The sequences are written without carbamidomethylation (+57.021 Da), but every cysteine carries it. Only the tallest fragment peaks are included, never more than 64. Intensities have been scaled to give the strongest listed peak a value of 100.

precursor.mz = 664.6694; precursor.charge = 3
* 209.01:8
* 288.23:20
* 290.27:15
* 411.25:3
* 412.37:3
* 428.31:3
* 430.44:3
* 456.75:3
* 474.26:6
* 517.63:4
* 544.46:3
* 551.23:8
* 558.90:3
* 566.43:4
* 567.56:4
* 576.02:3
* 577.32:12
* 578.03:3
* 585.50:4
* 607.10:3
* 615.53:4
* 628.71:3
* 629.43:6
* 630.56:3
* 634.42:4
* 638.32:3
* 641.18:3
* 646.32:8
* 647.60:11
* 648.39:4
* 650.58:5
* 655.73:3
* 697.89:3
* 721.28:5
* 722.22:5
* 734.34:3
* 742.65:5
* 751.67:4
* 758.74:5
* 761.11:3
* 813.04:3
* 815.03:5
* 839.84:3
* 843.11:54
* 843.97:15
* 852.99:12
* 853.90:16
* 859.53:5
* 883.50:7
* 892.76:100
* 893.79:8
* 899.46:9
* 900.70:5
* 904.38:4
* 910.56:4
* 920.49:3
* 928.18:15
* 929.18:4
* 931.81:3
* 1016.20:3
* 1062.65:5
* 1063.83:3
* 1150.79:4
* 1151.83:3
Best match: HAVGGEYGAGYATVGKGELR (very high)
Formula: C87H134N26O28; Precursor mass error: +0.1 ppm; Bond coverage: 9 of 19; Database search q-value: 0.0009; Observed mass: 1990.986 Da; Residues the ladder does not order: G4-E6, Y7-A9, Y11-A12, T13-K16, G17-E18, L19-R20
Explained peaks: 288.23 [y2], 474.26 [y4], 859.53 [y8], 576.02 [y11++], 843.11 [y17++], 892.76 [y18++], 928.18 [y19++], 551.23 [b6], 899.46 [b10], 852.99 [b18++], 290.27 [b3-H2O], 209.01 [b2 or y3++]

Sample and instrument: Conditions of this sample: organism: Thraustochytrium sp; strain: ATCC 26185; material: cells; treatment: NaCl 0 g/L. Proteins were proteolysed with trypsin. MS2 fragmentation method: CID. The fragment scans are low resolution (about ±0.5 m/z).